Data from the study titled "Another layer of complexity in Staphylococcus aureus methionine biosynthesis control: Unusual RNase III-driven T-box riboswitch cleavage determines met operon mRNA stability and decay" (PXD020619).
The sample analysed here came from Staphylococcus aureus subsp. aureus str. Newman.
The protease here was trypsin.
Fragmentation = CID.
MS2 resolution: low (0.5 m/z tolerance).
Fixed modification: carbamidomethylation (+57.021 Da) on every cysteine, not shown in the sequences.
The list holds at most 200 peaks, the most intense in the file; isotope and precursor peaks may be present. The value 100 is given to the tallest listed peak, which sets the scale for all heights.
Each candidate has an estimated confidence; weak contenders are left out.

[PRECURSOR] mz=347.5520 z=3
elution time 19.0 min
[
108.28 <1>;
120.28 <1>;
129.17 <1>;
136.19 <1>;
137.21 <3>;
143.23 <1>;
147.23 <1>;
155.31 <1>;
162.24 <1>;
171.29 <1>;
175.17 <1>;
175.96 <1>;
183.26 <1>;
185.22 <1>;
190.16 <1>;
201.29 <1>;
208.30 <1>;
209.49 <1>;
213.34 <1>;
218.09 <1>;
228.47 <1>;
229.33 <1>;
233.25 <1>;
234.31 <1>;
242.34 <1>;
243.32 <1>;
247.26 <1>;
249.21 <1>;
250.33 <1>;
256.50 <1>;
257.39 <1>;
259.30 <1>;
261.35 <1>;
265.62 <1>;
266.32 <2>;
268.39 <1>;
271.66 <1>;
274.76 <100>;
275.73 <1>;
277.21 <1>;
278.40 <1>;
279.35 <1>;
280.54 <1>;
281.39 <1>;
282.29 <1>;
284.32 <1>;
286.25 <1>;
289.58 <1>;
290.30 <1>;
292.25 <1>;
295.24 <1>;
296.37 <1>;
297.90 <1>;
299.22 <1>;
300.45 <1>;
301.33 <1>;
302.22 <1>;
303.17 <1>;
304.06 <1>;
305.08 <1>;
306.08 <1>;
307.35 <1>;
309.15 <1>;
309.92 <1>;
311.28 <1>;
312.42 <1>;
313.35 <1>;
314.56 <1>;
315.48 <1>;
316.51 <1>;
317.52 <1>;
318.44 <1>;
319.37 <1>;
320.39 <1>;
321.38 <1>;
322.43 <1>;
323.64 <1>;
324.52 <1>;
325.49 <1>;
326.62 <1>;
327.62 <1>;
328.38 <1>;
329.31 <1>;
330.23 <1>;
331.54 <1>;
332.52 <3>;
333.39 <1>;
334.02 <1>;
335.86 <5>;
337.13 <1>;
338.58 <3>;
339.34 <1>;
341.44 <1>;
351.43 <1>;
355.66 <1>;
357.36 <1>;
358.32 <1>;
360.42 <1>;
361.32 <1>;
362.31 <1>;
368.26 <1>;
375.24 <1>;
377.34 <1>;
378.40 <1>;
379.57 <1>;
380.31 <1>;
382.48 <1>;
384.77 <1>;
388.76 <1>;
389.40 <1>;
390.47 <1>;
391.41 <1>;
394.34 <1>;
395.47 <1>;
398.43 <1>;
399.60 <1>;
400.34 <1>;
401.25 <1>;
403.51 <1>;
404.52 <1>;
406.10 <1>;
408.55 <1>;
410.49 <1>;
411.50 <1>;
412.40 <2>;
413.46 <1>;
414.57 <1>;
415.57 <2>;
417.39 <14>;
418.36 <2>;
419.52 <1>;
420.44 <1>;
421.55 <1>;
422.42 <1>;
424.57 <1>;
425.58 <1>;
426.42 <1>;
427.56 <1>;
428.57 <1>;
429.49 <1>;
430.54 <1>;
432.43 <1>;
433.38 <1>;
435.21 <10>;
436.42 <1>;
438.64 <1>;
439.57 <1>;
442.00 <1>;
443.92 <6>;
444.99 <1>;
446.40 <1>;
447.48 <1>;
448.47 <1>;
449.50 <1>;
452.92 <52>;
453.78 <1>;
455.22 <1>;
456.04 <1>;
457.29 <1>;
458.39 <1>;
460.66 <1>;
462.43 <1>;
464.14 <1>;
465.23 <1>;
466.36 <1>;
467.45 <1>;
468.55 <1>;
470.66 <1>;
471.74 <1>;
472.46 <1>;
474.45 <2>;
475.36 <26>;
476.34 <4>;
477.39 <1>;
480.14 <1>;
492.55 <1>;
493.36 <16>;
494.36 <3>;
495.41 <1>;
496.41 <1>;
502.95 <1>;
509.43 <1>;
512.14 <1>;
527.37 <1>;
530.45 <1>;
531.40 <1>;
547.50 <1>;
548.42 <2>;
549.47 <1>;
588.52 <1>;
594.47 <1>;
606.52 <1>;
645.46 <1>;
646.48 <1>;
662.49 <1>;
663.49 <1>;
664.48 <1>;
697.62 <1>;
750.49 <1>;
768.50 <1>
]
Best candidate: K(+8)AGIDINR(+10)K(+8) (99%)
Calculated monoisotopic mass: 1039.6348 Da; Bond coverage: 4 of 8; From protein: Large ribosomal subunit protein bL20 (rplT, A6QHL2); Location: 85-93; Species: Staphylococcus aureus; Order taken from the database: A2-I4, N7-K9
Fragment assignments: 435.21: y3 | 274.76: y4^2+ | 332.52: y5^2+ | 452.92: y8^2+ | 493.36: b5 | 137.21: y1-H2O | 475.36: b5-H2O | 417.39: y7^2+ or y3-H2O | 494.36: b5 iso1